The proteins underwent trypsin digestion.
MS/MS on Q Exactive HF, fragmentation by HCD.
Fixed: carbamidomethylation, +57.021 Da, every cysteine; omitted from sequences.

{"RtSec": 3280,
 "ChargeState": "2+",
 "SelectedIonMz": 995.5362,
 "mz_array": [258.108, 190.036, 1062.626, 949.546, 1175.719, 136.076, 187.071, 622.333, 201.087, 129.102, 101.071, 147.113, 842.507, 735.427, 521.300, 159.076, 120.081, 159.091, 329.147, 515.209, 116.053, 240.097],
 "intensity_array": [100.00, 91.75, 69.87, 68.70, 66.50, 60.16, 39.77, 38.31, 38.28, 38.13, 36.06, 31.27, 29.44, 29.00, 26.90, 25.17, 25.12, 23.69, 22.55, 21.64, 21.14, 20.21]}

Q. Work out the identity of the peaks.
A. 147.113 (y1); 521.300 (y5); 622.333 (y6); 735.427 (y7); 949.546 (y9); 1062.626 (y10); 1175.719 (y11); 187.071 (b2); 258.108 (b3); 515.209 (b5); 129.102 (y1-18); 240.097 (b3-18); 159.076 (a2); 201.087 (int. AE); 329.147 (int. AEQ); 101.071 (imm. Q)

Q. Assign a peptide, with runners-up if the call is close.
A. DAAEQAQTLLTILTTATTK (confidence 0.99)

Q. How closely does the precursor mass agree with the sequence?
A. Computed m/z 995.5388, giving -2.6 ppm error.

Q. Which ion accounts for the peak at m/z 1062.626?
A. That peak, m/z 1062.626, is y10: the last 10 residues (LTILTTATTK), charge 1+.

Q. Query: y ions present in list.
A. y1, y5, y6, y7, y9, y10 and y11.